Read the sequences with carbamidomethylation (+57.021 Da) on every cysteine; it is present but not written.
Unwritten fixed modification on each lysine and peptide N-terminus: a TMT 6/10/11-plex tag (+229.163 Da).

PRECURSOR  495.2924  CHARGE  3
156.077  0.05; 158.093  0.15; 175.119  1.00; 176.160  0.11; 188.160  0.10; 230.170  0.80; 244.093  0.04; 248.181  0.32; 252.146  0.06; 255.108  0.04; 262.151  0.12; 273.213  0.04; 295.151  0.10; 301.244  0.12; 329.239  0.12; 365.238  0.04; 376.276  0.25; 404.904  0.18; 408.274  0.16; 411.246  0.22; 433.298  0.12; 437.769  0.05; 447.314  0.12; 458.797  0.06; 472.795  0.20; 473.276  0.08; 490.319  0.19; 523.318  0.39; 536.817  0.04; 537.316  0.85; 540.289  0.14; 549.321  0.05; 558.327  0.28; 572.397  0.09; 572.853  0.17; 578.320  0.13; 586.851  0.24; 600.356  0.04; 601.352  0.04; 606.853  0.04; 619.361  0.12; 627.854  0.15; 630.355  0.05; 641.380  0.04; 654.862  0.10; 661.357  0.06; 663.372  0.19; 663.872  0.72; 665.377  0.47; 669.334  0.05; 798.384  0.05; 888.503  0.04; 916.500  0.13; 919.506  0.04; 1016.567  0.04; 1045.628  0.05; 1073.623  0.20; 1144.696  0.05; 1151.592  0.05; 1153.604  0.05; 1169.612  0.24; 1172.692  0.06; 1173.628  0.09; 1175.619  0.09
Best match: VKEEEVHR [very high]
Calculated mass: 1482.8560 Da
Precursor error: -0.4 ppm
Matched intensity: 44%
Bond coverage: 6 of 7
Measured neutral mass: 1482.855 Da
Order not shown by the fragments: K2-E3
Marked peaks:
158.09,y(1)-NH3
175.12,y(1)
230.17,cleaved tag
295.15,y(2)-NH3
301.24,a(1)
329.24,b(1)
408.27,b(3)^2
411.25,y(3)
472.80,b(4)^2
537.32,b(5)^2
540.29,y(4)
578.32,y(7)^2
586.85,b(6)^2
669.33,y(5)
1045.63,a(5)
1073.62,b(5)
1144.70,a(6)
1172.69,b(6)

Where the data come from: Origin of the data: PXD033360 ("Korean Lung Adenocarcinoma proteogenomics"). Taxonomy: Homo sapiens. Sample conditions: material: lung tissue; clinical group: never-smoker lung adenocarcinoma without EGFR or ALK alteration; extract: tryptic peptides, high-pH reversed-phase fraction, global proteome; fraction: 9. Digestion: trypsin. Acquisition details: instrument Q Exactive, fragmentation HCD.